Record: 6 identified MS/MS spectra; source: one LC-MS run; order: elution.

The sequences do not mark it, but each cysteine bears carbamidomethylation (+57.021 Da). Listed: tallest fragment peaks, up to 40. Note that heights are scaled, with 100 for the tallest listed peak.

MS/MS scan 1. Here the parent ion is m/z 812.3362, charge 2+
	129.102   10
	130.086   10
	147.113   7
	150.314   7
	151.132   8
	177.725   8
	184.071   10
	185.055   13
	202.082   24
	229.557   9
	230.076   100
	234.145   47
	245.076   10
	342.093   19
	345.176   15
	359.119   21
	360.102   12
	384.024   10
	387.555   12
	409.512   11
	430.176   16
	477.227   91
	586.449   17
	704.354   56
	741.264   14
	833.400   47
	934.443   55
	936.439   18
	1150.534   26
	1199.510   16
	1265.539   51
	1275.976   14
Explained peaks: 147.113 y1 +K, 234.145 y2 +S, 477.227 y4 +NE, 704.354 y6 +NI, 833.400 y7 +E, 934.443 y8 +T, 1150.534 y10 +DT, 1265.539 y11 +D, 230.076 b2 +ND, 359.119 b3 +E, 129.102 y1-H2O, 130.086 y1-NH3, 345.176 y3-H2O, 342.093 b3-NH3, 202.082 a2, 245.076 int(DE), 360.102 int(DED)
Proposed sequence: NDEDDTTENINESK
ID confidence: high
Cleavages seen: 9 of 13
Protein: Protein MLP1 (MLP1, Q02455)

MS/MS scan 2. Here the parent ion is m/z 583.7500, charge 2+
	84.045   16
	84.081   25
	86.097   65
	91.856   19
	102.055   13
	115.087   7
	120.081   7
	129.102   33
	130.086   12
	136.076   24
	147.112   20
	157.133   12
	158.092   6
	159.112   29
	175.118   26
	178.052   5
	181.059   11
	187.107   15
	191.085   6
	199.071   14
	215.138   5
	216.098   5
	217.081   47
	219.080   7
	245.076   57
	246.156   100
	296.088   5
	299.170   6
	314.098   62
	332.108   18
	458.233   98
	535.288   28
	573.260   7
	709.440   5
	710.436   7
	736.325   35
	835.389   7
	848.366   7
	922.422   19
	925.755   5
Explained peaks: 175.118 y1 +R, 246.156 y2 +A, 458.233 y4 +PD, 573.260 y5 +D, 736.325 y6 +Y, 835.389 y7 +V, 922.422 y8 +S, 245.076 b2 +DE, 332.108 b3 +S, 158.092 y1-NH3, 314.098 b3-H2O, 217.081 a2, 159.112 int(SV-CO), 187.107 int(SV), 84.045 immonium E-H2O, 102.055 immonium E, 136.076 immonium Y
Proposed sequence: DESVYDPDAR
ID confidence: high
Cleavages seen: 7 of 9
Protein: Protein BIM1 (BIM1, P40013)

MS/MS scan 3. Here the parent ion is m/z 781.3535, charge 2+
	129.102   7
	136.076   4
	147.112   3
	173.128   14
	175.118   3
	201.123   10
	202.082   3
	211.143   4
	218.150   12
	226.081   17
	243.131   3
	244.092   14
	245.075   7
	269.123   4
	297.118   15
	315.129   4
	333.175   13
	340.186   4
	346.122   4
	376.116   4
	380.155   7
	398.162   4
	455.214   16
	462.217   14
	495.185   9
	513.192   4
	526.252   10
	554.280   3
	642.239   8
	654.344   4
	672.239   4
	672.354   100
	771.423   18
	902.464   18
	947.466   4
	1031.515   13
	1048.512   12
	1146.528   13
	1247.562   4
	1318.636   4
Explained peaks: 147.112 y1 +K, 218.150 y2 +A, 333.175 y3 +D, 462.217 y4 +E, 672.354 y6 +PI, 771.423 y7 +V, 902.464 y8 +M, 1031.515 y9 +E, 1146.528 y10 +D, 244.092 b2 +EN, 315.129 b3 +A, 129.102 y1-H2O, 201.123 y2-NH3, 654.344 y6-H2O, 226.081 b2-H2O, 297.118 b3-H2O, 398.162 b4-H2O, 513.192 b5-H2O, 642.239 b6-H2O, 211.143 int(PI), 243.131 int(IE), 245.075 int(DE), 340.186 int(PIE), 346.122 int(TDE), 376.116 int(DEM), 455.214 int(PIED), 526.252 int(PIEDA)
Proposed sequence: ENATDEMVPIEDAK
ID confidence: high
Cleavages seen: 11 of 13
Protein: GTP-binding protein RHO2 (RHO2, P06781)

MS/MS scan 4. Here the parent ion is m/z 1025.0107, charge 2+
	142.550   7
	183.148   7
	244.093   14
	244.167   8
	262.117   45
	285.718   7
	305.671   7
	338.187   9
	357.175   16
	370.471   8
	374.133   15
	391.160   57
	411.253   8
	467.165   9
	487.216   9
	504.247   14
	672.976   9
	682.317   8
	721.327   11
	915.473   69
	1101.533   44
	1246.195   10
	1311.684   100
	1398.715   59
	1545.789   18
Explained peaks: 915.473 y8, 1101.533 y10 +GE, 1311.684 y12 +PI, 1398.715 y13 +S, 1545.789 y14 +F, 262.117 b2 +FN, 391.160 b3 +E, 504.247 b4 +L, 374.133 b3-NH3, 487.216 b4-NH3, 721.327 b6-NH3, 244.093 int(NE), 357.175 int(NEL)
Proposed sequence: FNELFSPIGEPTQEEALK
ID confidence: fairly high
Cleavages seen: 7 of 17
Protein: Vacuolar protein sorting-associated protein 9 (VPS9, P54787)

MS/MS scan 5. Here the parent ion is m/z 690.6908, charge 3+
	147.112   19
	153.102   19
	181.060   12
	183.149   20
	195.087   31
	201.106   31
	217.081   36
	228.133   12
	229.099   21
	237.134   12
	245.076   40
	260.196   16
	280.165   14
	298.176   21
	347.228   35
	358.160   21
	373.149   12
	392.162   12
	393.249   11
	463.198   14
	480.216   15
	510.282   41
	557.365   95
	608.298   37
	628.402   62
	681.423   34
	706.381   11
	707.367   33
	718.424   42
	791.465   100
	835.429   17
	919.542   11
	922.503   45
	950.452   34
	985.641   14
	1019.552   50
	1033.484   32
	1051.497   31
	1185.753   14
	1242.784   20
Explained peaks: 147.112 y1 +K, 260.196 y2 +L, 347.228 y3 +S, 557.365 y5 +PI, 628.402 y6 +A, 791.465 y7 +Y, 922.503 y8 +M, 1019.552 y9 +P, 510.282 y9 2+, 245.076 b2 +DE, 358.160 b3 +L, 608.298 b5 +LH, 707.367 b6 +V, 835.429 b7 +Q, 950.452 b8 +D, 1051.497 b9 +T, 1033.484 b9-H2O, 217.081 a2, 201.106 int(PM-CO), 228.133 int(VQ), 229.099 int(PM), 237.134 int(HV), 280.165 int(PIS-H2O), 298.176 int(PIS), 392.162 int(PMY), 463.198 int(PMYA), 480.216 int(HVQD)
Proposed sequence: DELLHVQDTPMYAPISLK
ID confidence: high
Cleavages seen: 14 of 17
Protein: Ribosome biogenesis protein YTM1 (YTM1, Q12024)

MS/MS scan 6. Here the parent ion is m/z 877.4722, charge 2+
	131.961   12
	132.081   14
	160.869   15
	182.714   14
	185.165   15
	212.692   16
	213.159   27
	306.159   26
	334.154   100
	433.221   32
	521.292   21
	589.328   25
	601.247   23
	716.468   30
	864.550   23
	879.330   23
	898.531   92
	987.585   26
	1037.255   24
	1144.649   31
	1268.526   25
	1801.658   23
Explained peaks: 589.328 y5, 898.531 y8 +PVL, 334.154 b2 +FW, 433.221 b3 +V, 306.159 a2, 185.165 int(VI-CO), 213.159 int(VI)
Proposed sequence: FWVIYM[Oxidation]PVLSQQVK
ID confidence: fairly high
Cleavages seen: 4 of 13
Protein: Tricalbin-3 (TCB3, Q03640)

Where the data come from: Sampled organism(s): Saccharomyces cerevisiae. Experimental condition: strain: S288c (ATCC 204508); material: tryptic digest of whole cells with spiked-in protein digests; spike-in mixture: sample 1. Proteolytic enzyme: trypsin. Spectra from Q Exactive, fragmentation method HCD.